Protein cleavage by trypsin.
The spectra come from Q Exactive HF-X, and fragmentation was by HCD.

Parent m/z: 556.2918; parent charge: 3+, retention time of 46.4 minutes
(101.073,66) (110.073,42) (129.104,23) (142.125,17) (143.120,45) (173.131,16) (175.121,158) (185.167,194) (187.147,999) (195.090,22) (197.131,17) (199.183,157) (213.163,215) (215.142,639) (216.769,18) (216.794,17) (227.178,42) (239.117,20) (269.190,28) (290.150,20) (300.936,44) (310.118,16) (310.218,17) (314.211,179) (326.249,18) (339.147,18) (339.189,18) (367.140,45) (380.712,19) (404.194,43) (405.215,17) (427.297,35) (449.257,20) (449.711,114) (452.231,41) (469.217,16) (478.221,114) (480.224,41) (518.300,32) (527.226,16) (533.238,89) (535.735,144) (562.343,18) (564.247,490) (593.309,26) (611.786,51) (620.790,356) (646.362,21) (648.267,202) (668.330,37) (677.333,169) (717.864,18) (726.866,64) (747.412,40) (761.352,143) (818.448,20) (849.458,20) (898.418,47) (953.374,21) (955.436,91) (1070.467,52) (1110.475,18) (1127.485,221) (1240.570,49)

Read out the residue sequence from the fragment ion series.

From precursor m/z 556.2918 and charge 3+, the neutral mass comes to 1665.854 Da.

Take water plus a proton (19.018) as the start and read the y series from the C-terminus:
y1 175.121: +156.103 = R
y2 290.150: +115.029 = D
y3 404.194: +114.044 = N
y4 533.238: +129.044 = E
y5 648.267: +115.029 = D
y6 761.352: +113.085 = L/I
y7 898.418: +137.066 = H
y8 955.436: +57.018 = G
y9 1070.467: +115.031 = tentatively D
y10 1127.485: +57.018 = G
y11 1240.570: +113.085 = L/I
Interval from the last y ion to the full peptide (MH+): 426.29 = residues not identified by this step

Reading the b ions from the N-terminus, with a proton (1.007) as the start:
b2 215.142: +214.135 = a gap that may be L/I + T (this step gives no order)
b3 314.211: +99.069 = V
b4 427.297: +113.086 = L/I

Reading, N- to C-terminus: <214.135>VLLG<115.031>GHLDENDR (unresolved stretches are given as masses). I and L are not distinguished.

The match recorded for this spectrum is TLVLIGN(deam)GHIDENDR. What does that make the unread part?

- TL: calculated 214.132, observed 214.135
- N(deam): calculated 115.027, observed 115.031
Calculated mass 1665.832 Da; observed 1665.854 Da.

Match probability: 99%
Assigned peaks: imm(H) = 110.073 | y1 = 175.121 | int LV-CO = 185.167 | a2 = 187.147 | int GH = 195.090 | b2-H2O = 197.131 | int LI-CO = 199.183 | int LV = 213.163 | b2 = 215.142 | int LI = 227.178 | y2 = 290.150 | int N(deam)GH = 310.118 | b3 = 314.211 | int LVL = 326.249 | int GN(deam)GH = 367.140 | y3 = 404.194 | b4 = 427.297 | y7 2+ = 449.711 | y8-H2O 2+ = 469.217 | y8 2+ = 478.221 | y9-NH3 2+ = 527.226 | y4 = 533.238 | y9 2+ = 535.735 | y10 2+ = 564.247 | y11-H2O 2+ = 611.786 | y11 2+ = 620.790 | y5 = 648.267 | y12-H2O 2+ = 668.330 | y12 2+ = 677.333 | y13-H2O 2+ = 717.864 | y13 2+ = 726.866 | y6 = 761.352 | y7 = 898.418 | y8 = 955.436 | y9 = 1070.467 | y10 = 1127.485 | y11 = 1240.570